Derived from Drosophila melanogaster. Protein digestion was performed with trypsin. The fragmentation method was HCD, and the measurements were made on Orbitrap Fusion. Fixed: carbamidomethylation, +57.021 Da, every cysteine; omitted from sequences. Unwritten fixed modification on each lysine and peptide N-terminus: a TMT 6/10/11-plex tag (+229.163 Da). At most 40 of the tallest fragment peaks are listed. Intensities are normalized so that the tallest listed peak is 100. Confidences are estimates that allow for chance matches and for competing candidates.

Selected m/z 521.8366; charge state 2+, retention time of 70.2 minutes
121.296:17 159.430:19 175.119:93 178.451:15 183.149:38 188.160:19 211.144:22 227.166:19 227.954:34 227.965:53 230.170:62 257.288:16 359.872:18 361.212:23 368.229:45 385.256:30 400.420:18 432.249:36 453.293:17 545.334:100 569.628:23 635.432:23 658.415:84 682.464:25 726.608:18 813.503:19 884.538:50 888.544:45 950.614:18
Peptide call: MAILPLR
Reliability: probable, 90%
Other possibilities: MALLPLR, unlikely, 5%
Modified residues: only the fixed ones
Formula: C45[13C]4H88N11[15N]O10S
Calculated mass: 1041.6572 Da
Mass error: +1.4 ppm
Explained intensity: 56%
Order not fixed by the main ion series: P5-L6
Fragment ions for the leading candidate:
121.296 17 ?
159.430 19 ?
175.119 93 y1
178.451 15 ?
183.149 38 internal-LP-CO
188.160 19 ?
211.144 22 internal-LP
227.166 19 ?
227.954 34 ?
227.965 53 ?
230.170 62 intact tag
257.288 16 ?
359.872 18 ?
361.212 23 b1
368.229 45 y3-NH3
385.256 30 y3
400.420 18 ?
432.249 36 b2
453.293 17 ?
545.334 100 b3
569.628 23 ?
635.432 23 ?
658.415 84 b4
682.464 25 y6
726.608 18 ?
813.503 19 ?
884.538 50 ?
888.544 45 ?
950.614 18 ?